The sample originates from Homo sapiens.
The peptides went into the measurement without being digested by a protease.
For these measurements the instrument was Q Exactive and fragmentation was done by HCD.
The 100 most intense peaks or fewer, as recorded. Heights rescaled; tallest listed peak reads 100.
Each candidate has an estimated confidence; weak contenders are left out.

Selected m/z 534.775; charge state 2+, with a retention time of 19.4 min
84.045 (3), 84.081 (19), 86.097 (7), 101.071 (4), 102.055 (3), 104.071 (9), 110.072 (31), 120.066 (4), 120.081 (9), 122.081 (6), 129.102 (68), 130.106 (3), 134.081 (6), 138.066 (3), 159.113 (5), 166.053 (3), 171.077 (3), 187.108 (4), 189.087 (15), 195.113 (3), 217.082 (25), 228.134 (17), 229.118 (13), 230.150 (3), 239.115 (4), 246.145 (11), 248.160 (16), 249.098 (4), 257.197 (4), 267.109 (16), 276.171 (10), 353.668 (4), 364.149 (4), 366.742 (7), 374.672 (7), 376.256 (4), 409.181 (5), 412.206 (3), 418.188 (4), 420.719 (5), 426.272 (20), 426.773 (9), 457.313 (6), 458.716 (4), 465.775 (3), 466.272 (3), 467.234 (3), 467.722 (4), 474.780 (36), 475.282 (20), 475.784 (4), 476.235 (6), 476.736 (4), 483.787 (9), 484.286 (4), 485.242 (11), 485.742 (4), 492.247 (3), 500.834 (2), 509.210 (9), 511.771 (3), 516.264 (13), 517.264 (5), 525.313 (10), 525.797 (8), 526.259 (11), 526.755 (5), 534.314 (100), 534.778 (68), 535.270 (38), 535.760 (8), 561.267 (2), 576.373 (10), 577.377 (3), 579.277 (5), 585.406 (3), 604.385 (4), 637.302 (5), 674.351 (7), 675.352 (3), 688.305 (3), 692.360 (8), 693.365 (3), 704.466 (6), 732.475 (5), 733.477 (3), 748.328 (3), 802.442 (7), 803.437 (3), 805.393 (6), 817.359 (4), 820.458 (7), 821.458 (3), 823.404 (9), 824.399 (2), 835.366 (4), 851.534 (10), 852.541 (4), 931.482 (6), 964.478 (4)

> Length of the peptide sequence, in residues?
The peptide is 9 residues long.

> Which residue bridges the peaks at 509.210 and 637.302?
Delta = 128.092; match: lysine (K) (residue mass 128.095).

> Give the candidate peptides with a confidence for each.
* HENQKSVQV | very strong, 99%

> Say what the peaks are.
- y2, 246.145
- y7, 802.442
- y8, 931.482
- b2, 267.109
- b4, 509.210
- b5, 637.302
- b7, 823.404
- b7²⁺, 412.206
- b8²⁺, 476.235
- y2-H2O, 228.134
- y2-NH3, 229.118
- b2-H2O, 249.098
- b6-H2O²⁺, 353.668
- b7-H2O, 805.393
- b8-H2O²⁺, 467.234
- b8-NH3²⁺, 467.722
- a2, 239.115
- prec-NH3²⁺, 526.259
- prec²⁺, 534.778
- Imm-E-H2O, 84.045
- Imm-K-NH3, 84.081
- Imm-Q, 101.071
- Imm-E, 102.055
- Imm-H, 110.072
- b8²⁺+i, 476.736
Likely interfering peptide: SEFKSIKKT (2+, m/z 534.31): y1 120.066, b2 217.082, y2 248.160, b3 364.149, y3 376.256, b4 492.247, y5 576.373, b5 579.277, b6 692.360, y6 704.466, b7 820.458, y7 851.534